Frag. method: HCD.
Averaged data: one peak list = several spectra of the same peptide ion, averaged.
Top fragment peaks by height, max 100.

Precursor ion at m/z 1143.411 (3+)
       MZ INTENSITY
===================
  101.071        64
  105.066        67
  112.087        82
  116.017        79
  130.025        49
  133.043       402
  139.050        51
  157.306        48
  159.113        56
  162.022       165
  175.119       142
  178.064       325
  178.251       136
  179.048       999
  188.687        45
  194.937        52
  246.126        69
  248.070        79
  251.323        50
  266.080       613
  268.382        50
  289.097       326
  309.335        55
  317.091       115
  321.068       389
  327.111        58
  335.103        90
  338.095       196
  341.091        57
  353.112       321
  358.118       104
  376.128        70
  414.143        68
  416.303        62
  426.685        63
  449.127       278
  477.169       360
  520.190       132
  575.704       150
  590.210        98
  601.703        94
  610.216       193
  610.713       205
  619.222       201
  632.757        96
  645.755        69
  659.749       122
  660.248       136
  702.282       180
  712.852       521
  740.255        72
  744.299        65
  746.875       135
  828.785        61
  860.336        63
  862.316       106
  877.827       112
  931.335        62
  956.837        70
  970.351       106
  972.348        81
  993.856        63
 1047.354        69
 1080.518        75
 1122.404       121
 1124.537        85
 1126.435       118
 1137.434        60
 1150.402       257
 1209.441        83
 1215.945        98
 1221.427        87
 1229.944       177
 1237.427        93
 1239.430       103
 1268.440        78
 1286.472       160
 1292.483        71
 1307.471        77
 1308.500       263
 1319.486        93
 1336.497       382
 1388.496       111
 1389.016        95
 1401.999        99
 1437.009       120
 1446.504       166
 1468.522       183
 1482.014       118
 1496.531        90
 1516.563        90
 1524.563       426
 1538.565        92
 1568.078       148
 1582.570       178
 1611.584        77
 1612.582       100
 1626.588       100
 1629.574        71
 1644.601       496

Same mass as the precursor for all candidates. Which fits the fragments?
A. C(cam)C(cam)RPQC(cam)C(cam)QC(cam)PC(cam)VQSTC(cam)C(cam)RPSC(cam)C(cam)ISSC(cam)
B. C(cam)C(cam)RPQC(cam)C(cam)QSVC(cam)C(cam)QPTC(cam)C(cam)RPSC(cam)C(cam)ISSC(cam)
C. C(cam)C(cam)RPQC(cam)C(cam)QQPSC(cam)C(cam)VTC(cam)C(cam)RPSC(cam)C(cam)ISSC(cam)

Candidate B: C(cam)C(cam)RPQC(cam)C(cam)QSVC(cam)C(cam)QPTC(cam)C(cam)RPSC(cam)C(cam)ISSC(cam). For the b and y ions, the match counts are 18 for A, 23 for B and 17 for C.

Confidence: confident, 99%
Explained peaks:
179.048 y1
266.080 y2
353.112 y3
970.351 y8
1126.435 y9
1286.472 y10
1446.504 y11
1644.601 y13
321.068 b2
477.169 b3
702.282 b5
862.316 b6
1150.402 b8
575.704 b8++
1237.427 b9
619.222 b9++
1336.497 b10
1496.531 b11
828.785 b12++
1229.944 b18++
1401.999 b21++
1482.014 b22++
1538.565 b23++
248.070 y2-H2O
335.103 y3-H2O
1626.588 y13-H2O
877.827 y14-H2O++
610.216 b9-H2O++
610.713 b9-NH3++
1319.486 b10-NH3
659.749 b10-H2O++
660.248 b10-NH3++
740.255 b11-NH3++
1221.427 b18-NH3++
133.043 a1
1122.404 a8
1209.441 a9
1308.500 a10
1468.522 a11
289.097 int QC(cam)
358.118 int C(cam)QS-H2O
376.128 int C(cam)QS
449.127 int QC(cam)C(cam)
101.071 imm Q
112.087 imm R-NH3